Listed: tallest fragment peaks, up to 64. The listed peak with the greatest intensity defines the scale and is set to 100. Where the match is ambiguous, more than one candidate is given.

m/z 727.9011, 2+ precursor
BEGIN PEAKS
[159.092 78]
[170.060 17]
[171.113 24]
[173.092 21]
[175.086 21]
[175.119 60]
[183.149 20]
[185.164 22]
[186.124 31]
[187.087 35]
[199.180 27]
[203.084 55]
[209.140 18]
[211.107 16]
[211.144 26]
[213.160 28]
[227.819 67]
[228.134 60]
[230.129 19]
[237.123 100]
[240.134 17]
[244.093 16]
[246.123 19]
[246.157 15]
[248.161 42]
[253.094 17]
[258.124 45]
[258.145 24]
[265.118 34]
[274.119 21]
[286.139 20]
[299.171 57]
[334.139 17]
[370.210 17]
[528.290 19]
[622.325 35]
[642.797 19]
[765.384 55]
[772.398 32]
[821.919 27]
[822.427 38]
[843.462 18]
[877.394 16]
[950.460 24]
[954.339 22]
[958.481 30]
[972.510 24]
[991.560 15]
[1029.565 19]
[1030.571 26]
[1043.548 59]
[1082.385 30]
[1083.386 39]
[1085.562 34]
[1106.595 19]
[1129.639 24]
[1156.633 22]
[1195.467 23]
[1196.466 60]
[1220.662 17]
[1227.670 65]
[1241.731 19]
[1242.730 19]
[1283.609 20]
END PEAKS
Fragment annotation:
| m/z | ion |
|---|---|
| 211.11 | b2-NH3 |
| 228.13 | b2 |
| 299.17 | b3 |
| 843.46 | y9 |
| 972.51 | y10 |
| 1043.55 | y11 |
| 1156.63 | y12 |
| 1227.67 | y13 |
Sequences that fit:
1. VQAIAEGAREGGLAL | 0.90
PTMs: none
Chemical formula: C62H107N19O21
Error: -0.9 ppm
Matched intensity: 16%
Neutral mass: 1453.788 Da

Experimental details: Recorded for this sample: material: bacterial colonies isolated from retail chicken meat; medium: selective agar, microaerobic, 37 °C; extract: whole-cell lysate, in-gel trypsin digest. The sample was digested using trypsin. Measurements were performed with Orbitrap Exploris 240 as the instrument.